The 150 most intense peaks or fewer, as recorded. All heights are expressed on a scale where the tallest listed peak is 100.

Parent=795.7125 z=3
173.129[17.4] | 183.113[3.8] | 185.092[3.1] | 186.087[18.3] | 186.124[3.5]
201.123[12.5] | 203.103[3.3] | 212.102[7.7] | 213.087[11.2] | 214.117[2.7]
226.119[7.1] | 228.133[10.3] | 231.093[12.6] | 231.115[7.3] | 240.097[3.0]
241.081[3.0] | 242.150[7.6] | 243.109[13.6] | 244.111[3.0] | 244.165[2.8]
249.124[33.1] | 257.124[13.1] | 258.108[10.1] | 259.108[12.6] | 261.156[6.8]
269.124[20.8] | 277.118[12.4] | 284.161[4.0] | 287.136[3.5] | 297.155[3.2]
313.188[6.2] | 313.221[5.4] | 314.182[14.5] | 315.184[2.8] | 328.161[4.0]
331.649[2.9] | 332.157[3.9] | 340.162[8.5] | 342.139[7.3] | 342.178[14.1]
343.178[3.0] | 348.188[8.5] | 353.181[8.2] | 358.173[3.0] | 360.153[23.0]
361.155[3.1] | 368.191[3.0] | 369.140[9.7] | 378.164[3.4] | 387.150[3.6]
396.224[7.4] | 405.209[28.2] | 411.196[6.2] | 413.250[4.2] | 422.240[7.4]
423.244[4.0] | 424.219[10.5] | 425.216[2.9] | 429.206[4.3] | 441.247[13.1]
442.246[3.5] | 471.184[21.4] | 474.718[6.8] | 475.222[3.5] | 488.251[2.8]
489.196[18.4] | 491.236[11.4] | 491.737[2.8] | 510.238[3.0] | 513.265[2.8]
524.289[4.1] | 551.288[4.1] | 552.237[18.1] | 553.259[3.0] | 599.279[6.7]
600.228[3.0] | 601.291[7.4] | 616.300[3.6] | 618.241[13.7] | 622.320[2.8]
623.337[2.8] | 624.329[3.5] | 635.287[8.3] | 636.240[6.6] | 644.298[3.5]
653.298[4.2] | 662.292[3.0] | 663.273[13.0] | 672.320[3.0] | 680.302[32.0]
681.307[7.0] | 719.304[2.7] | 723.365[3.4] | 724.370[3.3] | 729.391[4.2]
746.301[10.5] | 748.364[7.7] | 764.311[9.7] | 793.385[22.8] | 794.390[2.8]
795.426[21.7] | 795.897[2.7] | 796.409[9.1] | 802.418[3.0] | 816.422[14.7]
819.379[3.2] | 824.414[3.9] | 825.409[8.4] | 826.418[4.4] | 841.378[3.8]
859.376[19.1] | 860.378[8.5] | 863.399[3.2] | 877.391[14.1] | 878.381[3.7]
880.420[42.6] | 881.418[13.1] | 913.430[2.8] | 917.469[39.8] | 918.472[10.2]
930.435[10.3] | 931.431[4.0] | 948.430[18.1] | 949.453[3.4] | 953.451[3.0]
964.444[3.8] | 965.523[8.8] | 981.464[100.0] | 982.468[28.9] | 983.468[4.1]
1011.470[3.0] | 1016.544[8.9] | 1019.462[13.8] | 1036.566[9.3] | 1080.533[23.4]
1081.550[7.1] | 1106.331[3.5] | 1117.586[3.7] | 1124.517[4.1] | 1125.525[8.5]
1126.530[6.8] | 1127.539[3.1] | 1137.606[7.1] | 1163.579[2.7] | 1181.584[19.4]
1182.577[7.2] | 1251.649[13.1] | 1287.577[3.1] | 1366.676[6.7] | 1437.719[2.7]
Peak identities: 261.156 [y2 +NK] | 348.188 [y3 +S] | 405.209 [y4 +G] | 552.237 [y5 +M[Oxidation]] | 680.302 [y6 +Q] | 793.385 [y7 +L] | 880.420 [y8 +S] | 981.464 [y9 +T] | 491.236 [y9^2+] | 1080.533 [y10 +V] | 1181.584 [y11 +T] | 1366.676 [y13 +GQ] | 277.118 [b2 +EF] | 378.164 [b3 +T] | 764.311 [b6 +EEQ] | 877.391 [b7 +L] | 948.430 [b8 +A] | 1019.462 [b9 +A] | 616.300 [y6-CH4SO] | 662.292 [y6-H2O] | 663.273 [y6-NH3] | 331.649 [y6-H2O^2+] | 729.391 [y7-CH4SO] | 816.422 [y8-CH4SO] | 863.399 [y8-NH3] | 917.469 [y9-CH4SO] | 964.444 [y9-NH3] | 1117.586 [y11-CH4SO] | 1163.579 [y11-H2O] | 259.108 [b2-H2O] | 360.153 [b3-H2O] | 489.196 [b4-H2O] | 618.241 [b5-H2O] | 746.301 [b6-H2O] | 859.376 [b7-H2O] | 1287.577 [b12-H2O] | 249.124 [a2] | 173.129 [internal TV-CO] | 183.113 [internal TV-H2O] | 186.087 [internal GQ] | 201.123 [internal TV] | 240.097 [internal EQ-H2O] | 242.150 [internal QL] | 257.124 [internal AGQ] | 258.108 [internal EQ] | 269.124 [internal GQT-H2O] | 287.136 [internal GQT] | 313.188 [internal QLA] | 328.161 [internal AAGQ] | 358.173 [internal AGQT] | 369.140 [internal EEQ-H2O] | 387.150 [internal EEQ] | 361.155 [b3-H2O iso1] | 491.737 [y9^2+ iso1] | 681.307 [y6 iso1] | 794.390 [y7 iso1] | 860.378 [b7-H2O iso1] | 881.418 [y8 iso1] | 918.472 [y9-CH4SO iso1] | 982.468 [y9 iso1] | 983.468 [y9 iso2] | 1182.577 [y11 iso1]
Top candidate: EFTEEQLAAGQTVTSLQM[Oxidation]GSNK
Conf.: high
Modifications: oxidation on M18
Chemical formula: C99H161N27O39S
Calculated mass: 2384.1166 Da
Precursor mass error: -0.4 ppm
Matched intensity: 62%
Bonds covered: 16 of 21
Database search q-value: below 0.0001
Source protein: Calponin-homology (CH) domain-containing protein (TRIADDRAFT_25453, B3RX68)
Location: 147-168
Precursor neutral mass: 2384.116 Da
Order taken from the database: E1-F2, E4-Q6, G10-Q11, N21-K22
Further peaks fit a co-eluting peptide: GANVVVSDTAEDVGNETTAEFQK/3 at m/z 794.37, with 243.109 [b3] | 342.178 [b4] | 422.240 [y3] | 441.247 [b5] | 622.320 [y5] | 723.365 [y6] | 824.414 [y7] | 953.451 [y8] | 1124.517 [y10]

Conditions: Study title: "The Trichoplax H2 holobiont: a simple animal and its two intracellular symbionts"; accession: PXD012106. Taxonomy: Trichoplax sp. H2. Conditions of this sample: material: whole animals. The protease used was trypsin. MS2 spectra: HCD, acquired on Q Exactive.